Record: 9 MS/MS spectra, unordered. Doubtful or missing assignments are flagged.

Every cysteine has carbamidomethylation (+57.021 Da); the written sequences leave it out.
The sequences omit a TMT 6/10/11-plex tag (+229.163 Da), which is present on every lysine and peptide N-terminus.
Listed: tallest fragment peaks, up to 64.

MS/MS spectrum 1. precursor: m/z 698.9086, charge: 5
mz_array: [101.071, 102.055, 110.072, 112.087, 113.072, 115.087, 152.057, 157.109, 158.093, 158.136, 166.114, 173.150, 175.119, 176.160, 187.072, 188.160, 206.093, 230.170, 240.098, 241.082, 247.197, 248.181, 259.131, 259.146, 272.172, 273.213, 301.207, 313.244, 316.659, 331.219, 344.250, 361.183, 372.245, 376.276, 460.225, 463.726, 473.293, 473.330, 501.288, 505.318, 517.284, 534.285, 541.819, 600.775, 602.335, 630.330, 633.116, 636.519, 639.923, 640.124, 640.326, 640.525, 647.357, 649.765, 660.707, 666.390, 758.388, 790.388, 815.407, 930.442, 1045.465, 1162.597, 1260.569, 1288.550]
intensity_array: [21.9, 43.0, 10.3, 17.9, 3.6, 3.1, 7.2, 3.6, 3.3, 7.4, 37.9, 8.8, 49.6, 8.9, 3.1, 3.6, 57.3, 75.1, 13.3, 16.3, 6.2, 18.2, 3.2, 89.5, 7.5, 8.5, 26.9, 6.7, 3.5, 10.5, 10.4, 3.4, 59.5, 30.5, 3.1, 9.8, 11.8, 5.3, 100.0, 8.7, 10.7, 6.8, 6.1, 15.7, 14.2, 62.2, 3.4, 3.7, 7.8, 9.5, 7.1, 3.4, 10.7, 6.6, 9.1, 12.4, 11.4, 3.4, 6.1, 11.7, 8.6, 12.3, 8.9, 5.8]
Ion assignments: 101.071 [imm. Q], 102.055 [imm. E], 112.087 [imm. R-NH3], 157.109 [y1-H2O+], 158.093 [y1-NH3+], 166.114 [y2++], 175.119 [y1+], 187.072 [internal GE], 230.170 [intact tag], 259.146 [y4++], 273.213 [a1+], 301.207 [b1+], 316.659 [y5++], 331.219 [y2+], 344.250 [a2+], 372.245 [b2+], 463.726 [y9-H3PO4++], 473.293 [a3+], 501.288 [b3+], 517.284 [y4+], 602.335 [a4+], 630.330 [b4+], 758.388 [b5+], 815.407 [b6+], 930.442 [b7+], 1045.465 [b8+], 1260.569 [a10+], 1288.550 [b10+]
Best candidate: AAEEQGDDQDS[Phospho]EKS[Phospho]KPAGS[Phospho]DGERR selected as M+1 (99%)
Molecular formula: C123[13C]12H223N37[15N]3O61P3
Intensity explained: 67%
Protein match: Heterogeneous nuclear ribonucleoprotein U-like protein 2 (HNRNPUL2, Q1KMD3)

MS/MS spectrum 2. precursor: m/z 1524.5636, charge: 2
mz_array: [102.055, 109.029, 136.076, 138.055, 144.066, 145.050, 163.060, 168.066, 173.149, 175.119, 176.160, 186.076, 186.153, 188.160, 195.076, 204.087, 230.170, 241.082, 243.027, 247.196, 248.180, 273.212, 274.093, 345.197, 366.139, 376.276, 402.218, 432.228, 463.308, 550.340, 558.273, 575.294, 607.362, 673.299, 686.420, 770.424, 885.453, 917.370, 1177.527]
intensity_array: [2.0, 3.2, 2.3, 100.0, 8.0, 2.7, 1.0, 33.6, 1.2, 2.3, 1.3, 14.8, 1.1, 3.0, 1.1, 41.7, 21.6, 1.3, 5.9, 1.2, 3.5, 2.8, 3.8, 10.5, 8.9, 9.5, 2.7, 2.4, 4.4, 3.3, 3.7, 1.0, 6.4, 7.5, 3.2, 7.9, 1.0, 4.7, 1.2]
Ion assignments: -
Best candidate: unknown

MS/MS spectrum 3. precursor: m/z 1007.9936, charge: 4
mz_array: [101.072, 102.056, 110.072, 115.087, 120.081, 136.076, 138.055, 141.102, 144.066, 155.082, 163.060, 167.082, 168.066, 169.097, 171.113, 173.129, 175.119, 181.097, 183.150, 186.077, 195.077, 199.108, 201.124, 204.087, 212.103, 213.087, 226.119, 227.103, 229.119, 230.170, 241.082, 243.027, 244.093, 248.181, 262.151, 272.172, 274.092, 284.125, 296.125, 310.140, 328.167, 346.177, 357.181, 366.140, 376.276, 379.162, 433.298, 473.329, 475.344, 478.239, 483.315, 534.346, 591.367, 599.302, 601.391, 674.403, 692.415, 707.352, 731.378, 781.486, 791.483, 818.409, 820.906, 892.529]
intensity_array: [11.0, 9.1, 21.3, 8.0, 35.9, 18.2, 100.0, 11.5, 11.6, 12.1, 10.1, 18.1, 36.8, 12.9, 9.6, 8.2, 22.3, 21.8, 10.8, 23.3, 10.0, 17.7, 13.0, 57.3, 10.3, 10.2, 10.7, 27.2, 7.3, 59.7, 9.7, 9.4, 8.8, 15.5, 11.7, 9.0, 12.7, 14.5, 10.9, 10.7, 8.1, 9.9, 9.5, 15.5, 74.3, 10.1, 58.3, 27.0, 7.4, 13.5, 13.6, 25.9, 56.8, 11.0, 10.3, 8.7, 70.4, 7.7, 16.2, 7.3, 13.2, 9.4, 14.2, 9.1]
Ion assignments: -
Best candidate: none found

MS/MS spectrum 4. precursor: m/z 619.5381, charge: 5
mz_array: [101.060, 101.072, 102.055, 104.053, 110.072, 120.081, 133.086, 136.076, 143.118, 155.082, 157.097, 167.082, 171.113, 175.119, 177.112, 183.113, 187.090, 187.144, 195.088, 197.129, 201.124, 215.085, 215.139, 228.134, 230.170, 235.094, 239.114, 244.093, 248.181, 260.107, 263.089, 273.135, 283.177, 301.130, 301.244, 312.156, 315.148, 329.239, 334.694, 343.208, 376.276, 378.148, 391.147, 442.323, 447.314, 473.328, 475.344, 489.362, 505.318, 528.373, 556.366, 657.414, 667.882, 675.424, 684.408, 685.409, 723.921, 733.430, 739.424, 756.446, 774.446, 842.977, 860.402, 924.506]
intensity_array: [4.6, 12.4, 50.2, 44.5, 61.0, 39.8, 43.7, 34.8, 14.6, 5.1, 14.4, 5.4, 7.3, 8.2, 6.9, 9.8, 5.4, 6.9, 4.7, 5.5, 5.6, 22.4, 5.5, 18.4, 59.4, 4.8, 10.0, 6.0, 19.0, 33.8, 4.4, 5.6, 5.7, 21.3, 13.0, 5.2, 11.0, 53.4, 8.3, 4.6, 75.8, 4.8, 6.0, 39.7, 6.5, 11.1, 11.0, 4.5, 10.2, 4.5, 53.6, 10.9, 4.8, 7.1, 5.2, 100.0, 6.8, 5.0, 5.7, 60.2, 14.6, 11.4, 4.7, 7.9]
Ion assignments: 102.055 [imm. E], 104.053 [imm. M], 110.072 [imm. H], 136.076 [imm. Y], 143.118 [internal AV-CO], 157.097 [internal VG], 171.113 [internal AV], 187.144 [internal TI-CO], 197.129 [internal TI-H2O], 215.139 [internal TI], 228.134 [internal LN], 230.170 [intact tag], 235.094 [internal MM-CO], 239.114 [internal HT], 244.093 [internal NE], 260.107 [internal GAM], 263.089 [internal MM], 273.135 [internal YH-CO], 301.130 [internal YH], 301.244 [a1+], 329.239 [b1+], 376.276 [y1+], 391.147 [internal GAMM], 442.323 [b2+], 505.318 [y2+], 528.373 [a3+], 556.366 [b3+], 657.414 [a4+], 685.409 [b4+], 723.921 [y10++], 733.430 [y4+], 739.424 [b5-NH3+], 756.446 [b5+], 774.446 [y11++], 842.977 [y12++], 924.506 [y13++]
Best candidate: VLNEAVGAMMYHTITLTREDLEK selected as M+1 (99%)
Molecular formula: C130[13C]8H228N32[15N]2O41S2
Intensity explained: 76%
Protein match: C-terminal-binding protein 2 (CTBP2, P56545)

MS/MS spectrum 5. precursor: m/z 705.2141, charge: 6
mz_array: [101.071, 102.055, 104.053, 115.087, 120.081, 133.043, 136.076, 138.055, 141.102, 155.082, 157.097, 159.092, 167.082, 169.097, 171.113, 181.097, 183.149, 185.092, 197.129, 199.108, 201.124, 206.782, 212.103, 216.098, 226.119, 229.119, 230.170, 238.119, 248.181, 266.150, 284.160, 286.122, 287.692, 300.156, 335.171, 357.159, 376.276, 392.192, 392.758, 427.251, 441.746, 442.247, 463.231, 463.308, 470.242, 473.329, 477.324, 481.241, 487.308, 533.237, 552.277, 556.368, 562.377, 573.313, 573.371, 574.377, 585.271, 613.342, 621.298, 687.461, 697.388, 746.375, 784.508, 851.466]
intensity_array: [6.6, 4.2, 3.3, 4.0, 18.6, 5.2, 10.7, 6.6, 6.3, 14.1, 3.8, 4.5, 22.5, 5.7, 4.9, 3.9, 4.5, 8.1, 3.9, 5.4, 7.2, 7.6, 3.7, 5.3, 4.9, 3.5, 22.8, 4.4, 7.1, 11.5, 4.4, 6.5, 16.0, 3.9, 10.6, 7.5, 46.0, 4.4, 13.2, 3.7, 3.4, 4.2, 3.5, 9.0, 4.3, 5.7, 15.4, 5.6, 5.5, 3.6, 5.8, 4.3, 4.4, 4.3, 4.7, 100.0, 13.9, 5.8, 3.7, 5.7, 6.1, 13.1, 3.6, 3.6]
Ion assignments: -
Best candidate: unidentified

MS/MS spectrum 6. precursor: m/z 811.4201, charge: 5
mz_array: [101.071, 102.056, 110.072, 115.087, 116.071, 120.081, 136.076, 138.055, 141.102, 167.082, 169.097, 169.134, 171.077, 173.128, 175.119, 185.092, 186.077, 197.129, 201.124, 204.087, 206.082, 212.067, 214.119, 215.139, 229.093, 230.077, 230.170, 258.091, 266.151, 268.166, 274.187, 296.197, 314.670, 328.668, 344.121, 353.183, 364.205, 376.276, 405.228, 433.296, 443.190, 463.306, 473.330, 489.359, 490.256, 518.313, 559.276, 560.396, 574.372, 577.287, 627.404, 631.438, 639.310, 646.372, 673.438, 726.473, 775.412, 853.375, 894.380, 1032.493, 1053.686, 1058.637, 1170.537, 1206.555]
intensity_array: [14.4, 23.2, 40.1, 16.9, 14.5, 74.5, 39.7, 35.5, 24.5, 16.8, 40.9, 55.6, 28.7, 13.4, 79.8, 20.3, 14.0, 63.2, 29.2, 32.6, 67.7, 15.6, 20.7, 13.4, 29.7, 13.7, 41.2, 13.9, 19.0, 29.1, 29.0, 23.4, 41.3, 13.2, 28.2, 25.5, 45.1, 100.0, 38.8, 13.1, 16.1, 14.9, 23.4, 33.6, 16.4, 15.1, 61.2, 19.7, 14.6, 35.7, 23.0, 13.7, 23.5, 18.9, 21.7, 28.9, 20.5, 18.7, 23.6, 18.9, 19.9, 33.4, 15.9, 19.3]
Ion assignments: -
Best candidate: no confident match

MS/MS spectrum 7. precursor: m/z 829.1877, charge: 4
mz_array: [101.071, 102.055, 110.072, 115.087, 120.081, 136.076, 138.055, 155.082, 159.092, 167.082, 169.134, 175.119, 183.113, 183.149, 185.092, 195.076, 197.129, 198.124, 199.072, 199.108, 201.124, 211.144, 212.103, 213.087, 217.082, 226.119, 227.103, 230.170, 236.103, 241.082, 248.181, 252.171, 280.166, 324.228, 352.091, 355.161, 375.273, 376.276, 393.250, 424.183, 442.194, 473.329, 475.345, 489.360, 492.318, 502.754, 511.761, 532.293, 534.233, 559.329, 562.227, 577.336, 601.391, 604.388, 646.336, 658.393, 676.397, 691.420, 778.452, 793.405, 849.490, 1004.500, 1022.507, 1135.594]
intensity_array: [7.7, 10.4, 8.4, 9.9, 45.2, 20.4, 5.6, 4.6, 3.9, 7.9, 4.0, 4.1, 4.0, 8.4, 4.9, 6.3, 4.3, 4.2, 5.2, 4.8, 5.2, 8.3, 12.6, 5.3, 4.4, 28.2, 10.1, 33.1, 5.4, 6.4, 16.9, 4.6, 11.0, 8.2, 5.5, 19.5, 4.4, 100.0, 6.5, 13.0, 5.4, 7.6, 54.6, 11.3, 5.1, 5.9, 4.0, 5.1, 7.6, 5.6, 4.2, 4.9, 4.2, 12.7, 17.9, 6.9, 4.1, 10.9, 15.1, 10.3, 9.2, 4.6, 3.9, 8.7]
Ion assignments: -
Best candidate: no confident match

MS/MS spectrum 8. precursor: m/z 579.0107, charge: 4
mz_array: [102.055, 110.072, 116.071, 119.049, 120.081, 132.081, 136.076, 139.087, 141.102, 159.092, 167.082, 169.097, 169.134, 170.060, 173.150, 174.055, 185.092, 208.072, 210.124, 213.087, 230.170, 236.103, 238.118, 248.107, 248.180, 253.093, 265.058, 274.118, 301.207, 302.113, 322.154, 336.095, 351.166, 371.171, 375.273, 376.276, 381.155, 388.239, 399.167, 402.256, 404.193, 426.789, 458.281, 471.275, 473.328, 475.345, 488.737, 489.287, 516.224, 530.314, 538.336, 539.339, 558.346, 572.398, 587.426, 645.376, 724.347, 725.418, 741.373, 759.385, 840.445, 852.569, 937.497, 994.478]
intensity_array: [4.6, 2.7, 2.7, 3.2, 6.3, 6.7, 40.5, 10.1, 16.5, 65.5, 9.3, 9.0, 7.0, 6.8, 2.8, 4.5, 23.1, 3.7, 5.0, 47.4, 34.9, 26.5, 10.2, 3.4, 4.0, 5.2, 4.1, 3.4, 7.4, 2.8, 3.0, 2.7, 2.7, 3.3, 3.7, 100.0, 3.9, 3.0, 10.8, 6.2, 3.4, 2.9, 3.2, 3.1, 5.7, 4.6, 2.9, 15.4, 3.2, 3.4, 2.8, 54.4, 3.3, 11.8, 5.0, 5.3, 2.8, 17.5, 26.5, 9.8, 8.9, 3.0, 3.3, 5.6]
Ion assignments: 136.076 [imm. Y], 141.102 [internal PA-CO], 159.092 [imm. W], 167.082 [internal PS-H2O], 169.097 [internal PA], 185.092 [internal PS], 213.087 [internal PD], 230.170 [intact tag], 265.058 [internal S[Phospho]P], 274.118 [internal DW-CO], 301.207 [b1+], 302.113 [internal DW], 336.095 [internal S[Phospho]PA], 376.276 [y1+], 399.167 [internal PDW], 402.256 [b2+], 471.275 [b3-H2O+], 489.287 [b3+], 539.339 [y2+], 725.418 [y3+], 759.385 [b6-H3PO4+], 840.445 [y4+], 937.497 [y5+]
Best candidate: ATSSS[Phospho]NPSS[Phospho]PAPDWYK (40%); else ATSS[Phospho]SNPSS[Phospho]PAPDWYK (25%); else ATSSS[Phospho]NPS[Phospho]SPAPDWYK (10%); else ATSS[Phospho]SNPS[Phospho]SPAPDWYK (10%)
Protein match: Transcriptional regulator ATRX (ATRX, P46100)

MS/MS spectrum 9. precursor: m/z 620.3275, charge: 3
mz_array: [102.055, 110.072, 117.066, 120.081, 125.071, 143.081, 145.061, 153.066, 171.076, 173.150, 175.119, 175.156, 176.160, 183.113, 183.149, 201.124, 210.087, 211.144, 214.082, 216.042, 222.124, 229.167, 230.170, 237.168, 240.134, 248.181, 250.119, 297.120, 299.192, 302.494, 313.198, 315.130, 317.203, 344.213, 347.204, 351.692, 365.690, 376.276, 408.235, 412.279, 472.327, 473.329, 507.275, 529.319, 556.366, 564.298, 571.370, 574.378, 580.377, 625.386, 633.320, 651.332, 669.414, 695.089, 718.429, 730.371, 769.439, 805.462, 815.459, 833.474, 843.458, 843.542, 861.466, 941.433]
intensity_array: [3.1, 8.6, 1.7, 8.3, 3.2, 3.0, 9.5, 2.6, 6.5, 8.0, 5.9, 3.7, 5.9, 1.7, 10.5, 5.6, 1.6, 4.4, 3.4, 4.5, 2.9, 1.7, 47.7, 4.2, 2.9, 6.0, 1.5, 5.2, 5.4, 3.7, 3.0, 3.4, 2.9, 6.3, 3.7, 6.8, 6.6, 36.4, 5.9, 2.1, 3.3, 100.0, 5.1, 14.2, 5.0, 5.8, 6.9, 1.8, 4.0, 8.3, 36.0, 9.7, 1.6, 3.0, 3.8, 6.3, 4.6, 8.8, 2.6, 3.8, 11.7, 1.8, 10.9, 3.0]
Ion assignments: 117.066 [internal SG-CO], 145.061 [internal SG], 183.113 [internal IS-H2O], 183.149 [internal PL-CO], 201.124 [internal IS], 211.144 [internal PL], 230.170 [intact tag], 237.168 [y2++], 344.213 [b1+], 376.276 [y1+], 473.329 [y2+], 507.275 [b2+], 556.366 [y3-H2O+], 564.298 [b3+], 574.378 [y3+], 633.320 [b4-H3PO4+], 718.429 [y5+], 730.371 [b5-H3PO4+], 805.462 [y6+], 843.458 [b6-H3PO4+], 941.433 [b6+]
Best candidate: NYGS[Phospho]PLISGSTPK (98%)
Molecular formula: C74[13C]8H134N17[15N]2O27P
Intensity explained: 60%
Protein match: Mediator of RNA polymerase II transcription subunit 1 (MED1, Q15648)

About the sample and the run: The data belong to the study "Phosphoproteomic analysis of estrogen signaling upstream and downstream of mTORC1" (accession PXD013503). The biological material was derived from Homo sapiens. Which instrument? Q Exactive.